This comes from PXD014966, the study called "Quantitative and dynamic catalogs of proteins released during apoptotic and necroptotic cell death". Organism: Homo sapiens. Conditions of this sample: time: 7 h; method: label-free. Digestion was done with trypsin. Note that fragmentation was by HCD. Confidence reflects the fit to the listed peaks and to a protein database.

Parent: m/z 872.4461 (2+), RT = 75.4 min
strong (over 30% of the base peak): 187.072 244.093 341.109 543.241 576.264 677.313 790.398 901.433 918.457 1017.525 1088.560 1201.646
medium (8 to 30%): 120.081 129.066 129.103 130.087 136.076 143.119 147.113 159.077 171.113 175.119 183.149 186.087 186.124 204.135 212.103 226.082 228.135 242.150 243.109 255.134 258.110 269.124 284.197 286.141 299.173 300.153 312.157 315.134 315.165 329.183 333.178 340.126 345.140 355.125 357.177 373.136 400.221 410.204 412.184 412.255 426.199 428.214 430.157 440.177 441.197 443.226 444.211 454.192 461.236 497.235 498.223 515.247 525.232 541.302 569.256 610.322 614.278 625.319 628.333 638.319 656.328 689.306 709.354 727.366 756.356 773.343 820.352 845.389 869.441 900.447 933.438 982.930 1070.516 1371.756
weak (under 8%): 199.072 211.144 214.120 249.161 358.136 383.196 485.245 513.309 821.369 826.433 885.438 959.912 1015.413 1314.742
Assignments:
y1 +K 147.113
y2 +G 204.135
y3 +E 333.178
y4 +Q 461.236
y5 +D 576.264
y6 +T 677.313
y7 +I 790.398
y8 +Q 918.457
y9 +V 1017.525
y10 +A 1088.560
y11 +L 1201.646
y12 +L 1314.742
y13 +G 1371.756
b2 +DA 187.072
b3 +G 244.093
b4 +E 373.136
b5 +G 430.157
b6 +L 543.241
b7 +L 656.328
b8 +A 727.366
b9 +V 826.433
y1-18 129.103
y1-17 130.087
y2-18 186.124
y3-18 315.165
y4-18 443.226
y4-17 444.211
y8-18 900.447
y8-17 901.433
b3-18 226.082
b4-18 355.125
b6-18 525.232
b7-18 638.319
b8-18 709.354
a2 159.077
a4 345.140
a6 515.247
a7 628.333
int. AG 129.066
int. GL-28 143.119
int. GL 171.113
int. VQ 228.135
int. QI 242.150
int. QE 258.110
int. GLL 284.197
int. AVQ 299.173
int. GEGL 357.177
int. LAVQ 412.255
Peptide matches:
#1 DAGEGLLAVQITDQEGK, 99%
Modifications: none | Share of listed intensity explained: 66% | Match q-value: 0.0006 | Protein: Filamin-B (FLNB, O75369) | Location: 1546-1562 | Organism: Homo sapiens